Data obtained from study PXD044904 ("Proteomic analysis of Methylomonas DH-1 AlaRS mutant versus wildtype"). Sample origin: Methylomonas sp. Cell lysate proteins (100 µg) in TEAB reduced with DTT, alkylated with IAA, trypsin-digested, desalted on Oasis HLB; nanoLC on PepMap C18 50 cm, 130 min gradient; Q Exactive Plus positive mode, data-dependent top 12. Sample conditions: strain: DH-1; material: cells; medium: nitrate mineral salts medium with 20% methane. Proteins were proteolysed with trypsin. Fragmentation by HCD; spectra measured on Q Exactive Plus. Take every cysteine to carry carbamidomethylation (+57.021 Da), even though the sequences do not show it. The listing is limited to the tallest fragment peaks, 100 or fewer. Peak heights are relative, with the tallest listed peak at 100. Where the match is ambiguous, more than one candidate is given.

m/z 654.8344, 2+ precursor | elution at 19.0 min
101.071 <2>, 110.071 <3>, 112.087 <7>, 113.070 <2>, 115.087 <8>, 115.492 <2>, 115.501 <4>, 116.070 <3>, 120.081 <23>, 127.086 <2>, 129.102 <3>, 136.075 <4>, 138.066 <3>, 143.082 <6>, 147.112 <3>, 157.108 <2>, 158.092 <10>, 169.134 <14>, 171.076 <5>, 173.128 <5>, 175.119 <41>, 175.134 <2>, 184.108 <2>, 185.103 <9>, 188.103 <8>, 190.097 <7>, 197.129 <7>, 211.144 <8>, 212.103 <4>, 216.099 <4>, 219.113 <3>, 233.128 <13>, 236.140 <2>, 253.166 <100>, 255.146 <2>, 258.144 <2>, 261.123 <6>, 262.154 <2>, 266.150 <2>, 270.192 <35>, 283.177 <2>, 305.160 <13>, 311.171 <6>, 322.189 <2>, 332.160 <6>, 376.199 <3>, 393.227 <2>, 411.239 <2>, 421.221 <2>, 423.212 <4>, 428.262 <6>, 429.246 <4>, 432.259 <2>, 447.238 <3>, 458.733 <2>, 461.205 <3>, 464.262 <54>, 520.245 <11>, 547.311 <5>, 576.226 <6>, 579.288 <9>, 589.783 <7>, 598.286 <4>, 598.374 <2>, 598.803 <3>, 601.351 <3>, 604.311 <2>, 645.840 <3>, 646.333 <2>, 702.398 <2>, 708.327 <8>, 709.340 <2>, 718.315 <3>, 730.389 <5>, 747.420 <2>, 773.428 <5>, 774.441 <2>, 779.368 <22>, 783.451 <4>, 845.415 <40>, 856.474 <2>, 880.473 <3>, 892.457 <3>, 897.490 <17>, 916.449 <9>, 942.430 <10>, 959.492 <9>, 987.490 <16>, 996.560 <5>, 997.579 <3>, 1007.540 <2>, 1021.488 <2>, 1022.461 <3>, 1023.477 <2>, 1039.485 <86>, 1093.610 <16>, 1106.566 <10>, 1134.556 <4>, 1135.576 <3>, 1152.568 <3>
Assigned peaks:
  175.119 y1+
  322.189 y2+
  393.227 y3+
  464.262 y4+
  579.288 y5+
  708.327 y6+
  779.368 y7+
  942.430 y8+
  1039.485 y9+
  520.245 y9++
  270.192 b2+
  601.351 b5+
  730.389 b6+
  845.415 b7+
  423.212 b7++
  916.449 b8+
  458.733 b8++
  987.490 b9+
  1134.556 b10+
  157.108 y1-H2O+
  158.092 y1-NH3+
  305.160 y2-NH3+
  376.199 y3-NH3+
  447.238 y4-NH3+
  1022.461 y9-NH3+
  589.783 y10-NH3++
  253.166 b2-NH3+
  702.398 a6+
  959.492 a9+
  1106.566 a10+
  645.840 precursor-H2O++
  646.333 precursor-NH3++
  115.087 int(AA-CO)
  143.082 int(AA)
  219.113 int(AF)
  233.128 int(PY-CO)
  261.123 int(PY)
  332.160 int(PYA)
  461.205 int(PYAE)
  576.226 int(PYAED)
  112.087 Imm-R-NH3
  120.081 Imm-F
  136.075 Imm-Y
Best match: LRPYAEDAAFR
ID confidence: good, 90%
Modified residues: none
Monoisotopic mass: 1307.6622 Da
Mass error: -6.1 ppm
Intensity explained: 73%
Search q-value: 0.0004
Residues whose order the peaks leave open: L1-R2
Probably mixed in: NTPVNQGGIGPVR, 2+, precursor 654.85. Ions: b2+ 216.099, y4+ 428.262, y8+ 783.451, y9+ 897.490, y10+ 996.560, y11+ 1093.610